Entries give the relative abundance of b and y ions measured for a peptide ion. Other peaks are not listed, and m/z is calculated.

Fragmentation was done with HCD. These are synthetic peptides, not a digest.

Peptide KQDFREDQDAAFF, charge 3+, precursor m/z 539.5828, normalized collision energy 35
166.086,1.00 = y1
257.161,0.02 = b2
313.155,0.20 = y2
372.188,0.03 = b3
460.217,0.03 = b7^2
524.246,0.04 = b8^2
581.760,0.24 = b9^2
617.278,0.28 = b10^2
652.797,0.25 = b11^2
726.331,0.03 = b12^2
919.427,0.02 = b7

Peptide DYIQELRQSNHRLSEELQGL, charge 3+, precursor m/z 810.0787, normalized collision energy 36
132.102,0.41 = y1
189.123,0.44 = y2
279.098,0.34 = b2
317.182,0.08 = y3
392.182,0.05 = b3
520.240,0.02 = b4
624.304,0.03 = b10^2
649.283,0.03 = b5
762.367,0.06 = b6
770.884,0.06 = b12^2
827.426,0.02 = b13^2
870.942,0.04 = b14^2
890.477,0.04 = y15^2
918.468,0.05 = b7
935.464,0.23 = b15^2
954.998,0.05 = y16^2
999.985,1.00 = b16^2
1019.027,0.08 = y17^2
1056.527,0.28 = b17^2
1120.556,0.11 = b18^2
1149.067,0.05 = b19^2

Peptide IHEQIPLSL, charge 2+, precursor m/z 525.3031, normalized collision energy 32
110.071,0.03 = imm H
132.102,0.25 = y1
219.134,0.61 = y2
251.150,0.18 = b2
311.171,0.02 = b5^2
332.218,0.02 = y3
359.698,0.10 = b6^2
380.193,0.15 = b3
429.271,0.16 = y4
459.756,0.03 = b8^2
508.251,0.60 = b4
621.336,1.00 = b5
718.388,0.13 = b6
831.472,0.15 = b7
918.504,0.04 = b8

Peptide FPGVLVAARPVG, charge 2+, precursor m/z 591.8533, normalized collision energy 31
245.128,0.04 = b2
272.160,0.03 = y3
302.150,0.09 = b3
401.218,0.08 = b4
428.262,0.02 = y4
499.299,0.06 = y5
514.302,0.06 = b5
518.319,0.16 = y11^2
554.337,0.02 = b11^2
570.336,1.00 = y6
613.371,0.04 = b6
669.404,0.24 = y7
782.488,0.30 = y8
881.557,0.03 = y9
911.546,0.01 = b9
938.578,0.17 = y10
1035.631,0.02 = y11

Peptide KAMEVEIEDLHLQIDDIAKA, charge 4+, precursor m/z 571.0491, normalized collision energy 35
200.139,0.58 = b2
218.150,0.78 = y2
289.187,0.44 = y3
331.180,0.18 = b3
344.670,0.07 = b6^2
402.271,0.22 = y4
460.222,0.84 = b4
517.298,0.27 = y5
531.954,0.04 = y14^3
559.291,0.96 = b5
562.309,0.38 = y10^2
618.851,0.22 = y11^2
632.325,0.22 = y6
648.319,0.07 = b11^2
676.364,0.84 = y12^2
688.333,1.00 = b6
704.861,0.07 = b12^2
718.365,0.09 = y19^3
740.886,0.67 = y13^2
745.409,0.13 = y7
768.890,0.07 = b13^2
797.428,0.40 = y14^2
801.417,0.13 = b7
861.949,0.04 = y15^2
873.468,0.16 = y8
986.552,0.20 = y9
1123.611,0.07 = y10

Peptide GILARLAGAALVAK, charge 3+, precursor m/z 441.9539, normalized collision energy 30
147.113,0.08 = y1
171.113,0.10 = b2
218.150,0.14 = y2
284.197,0.01 = b3
317.218,0.06 = y3
412.261,0.02 = b9^2
430.302,0.02 = y4
485.314,0.03 = y10^2
501.340,0.03 = y5
511.335,0.02 = b5
520.832,0.28 = y11^2
577.374,1.00 = y12^2
629.398,0.05 = y7
823.515,0.03 = b9
894.552,0.02 = b10
1007.636,0.05 = b11

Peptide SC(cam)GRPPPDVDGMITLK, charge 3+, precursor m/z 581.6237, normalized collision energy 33
147.113,0.35 = y1
231.100,0.05 = b4^2
248.070,0.31 = b2
260.197,0.21 = y2
279.626,0.33 = b5^2
328.153,0.37 = b6^2
361.245,0.30 = y3
376.679,0.09 = b7^2
434.193,0.23 = b8^2
461.193,0.50 = b4
474.329,0.17 = y4
483.727,0.07 = b9^2
541.240,0.04 = b10^2
544.786,0.03 = y10^2
558.245,0.12 = b5
569.751,0.06 = b11^2
593.313,0.19 = y11^2
605.369,0.07 = y5
635.271,0.02 = b12^2
641.839,0.17 = y12^2
655.298,0.03 = b6
662.391,0.54 = y6
719.890,0.03 = y13^2
748.401,1.00 = y14^2
777.417,0.79 = y7
828.416,0.13 = y15^2
867.378,0.90 = b8
876.486,0.18 = y8
966.446,0.04 = b9
991.513,0.18 = y9
1088.566,0.17 = y10
1138.495,0.03 = b11
1269.535,0.02 = b12
1282.671,0.06 = y12

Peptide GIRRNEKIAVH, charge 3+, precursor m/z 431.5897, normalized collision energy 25
156.077,0.52 = y1
242.161,0.01 = b4^2
255.145,0.02 = y2
299.183,0.02 = b5^2
363.704,0.06 = b6^2
427.751,0.02 = b7^2
484.293,0.02 = b8^2
519.812,0.21 = b9^2
567.361,0.01 = y5
569.346,1.00 = b10^2

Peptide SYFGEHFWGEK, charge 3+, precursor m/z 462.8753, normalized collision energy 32
147.113,0.53 = y1
251.103,0.29 = b2
276.155,0.10 = y2
333.177,0.43 = y3
402.195,0.60 = y6^2
466.717,0.09 = y7^2
495.227,0.75 = y8^2
519.256,0.49 = y4
568.762,1.00 = y9^2
650.293,0.03 = y10^2
666.325,0.48 = y5
803.383,0.25 = y6
932.426,0.06 = y7
989.448,0.19 = y8
1136.516,0.01 = y9

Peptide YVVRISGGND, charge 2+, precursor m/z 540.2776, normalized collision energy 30
134.045,0.19 = y1
248.088,0.15 = y2
263.139,0.59 = b2
305.109,0.04 = y3
362.131,0.06 = y4
362.207,0.02 = b3
416.737,0.01 = b8^2
449.163,0.05 = y5
473.759,0.03 = b9^2
518.309,0.18 = b4
562.247,0.04 = y6
631.393,0.15 = b5
718.425,0.21 = b6
775.446,0.15 = b7
817.416,1.00 = y8
832.468,0.35 = b8
916.485,0.14 = y9
946.510,0.17 = b9

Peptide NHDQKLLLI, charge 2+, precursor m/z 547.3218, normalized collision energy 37
132.102,0.81 = y1
245.186,1.00 = y2
252.109,0.71 = b2
367.136,0.26 = b3
368.690,0.37 = b6^2
495.195,0.34 = b4
623.290,0.24 = b5
736.374,0.32 = b6
849.458,0.23 = b7

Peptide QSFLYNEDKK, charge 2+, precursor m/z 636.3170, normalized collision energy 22
147.113,0.26 = y1
216.098,0.47 = b2
275.208,1.00 = y2
363.166,0.31 = b3
390.235,0.10 = y3
398.695,0.03 = y6^2
455.237,0.12 = y7^2
476.250,0.16 = b4
519.277,0.10 = y4
528.772,0.28 = y8^2
572.288,0.28 = y9^2
633.320,0.57 = y5
639.314,0.08 = b5
753.357,0.03 = b6
796.384,0.97 = y6
882.399,0.05 = b7
909.468,0.49 = y7
997.426,0.29 = b8
1056.536,0.63 = y8
1125.521,0.10 = b9
1143.568,0.14 = y9

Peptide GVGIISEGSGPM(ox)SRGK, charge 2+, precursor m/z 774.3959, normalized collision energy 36
147.113,0.10 = y1
157.097,0.24 = b2
204.134,0.04 = y2
214.119,0.96 = b3
327.203,0.73 = b4
360.235,0.04 = y3
440.287,0.04 = b5
446.719,0.10 = y9^2
447.267,0.14 = y4
511.240,0.04 = y10^2
554.756,0.22 = y11^2
611.298,0.18 = y12^2
691.356,0.16 = y6
696.351,0.10 = y14^2
748.377,0.25 = y7
835.409,0.18 = y8
892.431,0.71 = y9
1021.473,0.33 = y10
1108.505,1.00 = y11
1221.589,0.51 = y12

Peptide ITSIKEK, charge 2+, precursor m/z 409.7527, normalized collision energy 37
147.113,0.75 = y1
215.139,0.28 = b2
276.155,0.49 = y2
302.171,0.10 = b3
404.250,1.00 = y3
517.334,0.27 = y4
604.366,0.63 = y5
705.414,0.82 = y6